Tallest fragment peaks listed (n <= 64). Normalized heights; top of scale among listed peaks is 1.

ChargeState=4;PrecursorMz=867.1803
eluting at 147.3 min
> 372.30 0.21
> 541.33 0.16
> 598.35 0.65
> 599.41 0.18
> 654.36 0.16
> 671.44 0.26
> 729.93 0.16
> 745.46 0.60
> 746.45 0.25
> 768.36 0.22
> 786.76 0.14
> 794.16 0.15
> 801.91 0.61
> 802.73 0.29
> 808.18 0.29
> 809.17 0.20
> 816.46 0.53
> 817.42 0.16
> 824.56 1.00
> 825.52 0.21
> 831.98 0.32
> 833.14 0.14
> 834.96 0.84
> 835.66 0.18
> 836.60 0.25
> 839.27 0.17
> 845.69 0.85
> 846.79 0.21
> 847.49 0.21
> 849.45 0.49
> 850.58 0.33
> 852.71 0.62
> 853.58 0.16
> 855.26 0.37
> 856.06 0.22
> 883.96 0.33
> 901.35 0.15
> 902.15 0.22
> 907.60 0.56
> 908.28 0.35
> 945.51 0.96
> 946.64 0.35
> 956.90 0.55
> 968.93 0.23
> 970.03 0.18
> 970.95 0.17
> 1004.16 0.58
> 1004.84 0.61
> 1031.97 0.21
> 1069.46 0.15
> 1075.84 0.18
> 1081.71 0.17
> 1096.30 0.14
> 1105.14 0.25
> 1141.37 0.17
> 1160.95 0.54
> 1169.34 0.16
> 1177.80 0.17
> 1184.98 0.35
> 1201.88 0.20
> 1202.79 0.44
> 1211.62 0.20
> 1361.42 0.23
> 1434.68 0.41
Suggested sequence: IFAELLHEGTQFHPSLDAPSETVEAFPEPQK selected as M+1
Certainty: 45%
Close rivals: IFAELLHEGTQ(+0.98)FHPSLDAPSETVEAFPEPQK 30%; other 25%
Deamidation and a 13C precursor both add about 1 Da.
Measured neutral mass: 3464.692 Da (M+1 peak)
Identified fragments under the best match:
372.30 y3
598.35 y5
745.46 y6
816.46 y7
945.51 y8
729.93 y13++
1177.80 y21++
824.56 b7
968.93 b17++
1004.16 b18++
1096.30 b20++
1160.95 b21++
883.96 b24+++
907.60 b25+++
1434.68 b26++
956.90 b26+++
845.69 b15-H2O++
599.41 y5 isotope
746.45 y6 isotope
817.42 y7 isotope
825.52 b7 isotope
946.64 y8 isotope

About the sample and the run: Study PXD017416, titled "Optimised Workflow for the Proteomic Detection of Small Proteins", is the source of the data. Organism: Bacillus subtilis subsp. subtilis str. 168. Recorded for this sample: strain: 168 trp+; material: cells; extract: Lys-C digest; method: LTQ Orbitrap Elite, CID. The method of fragmentation was CID. Expect fragment mass errors of up to 0.5 m/z.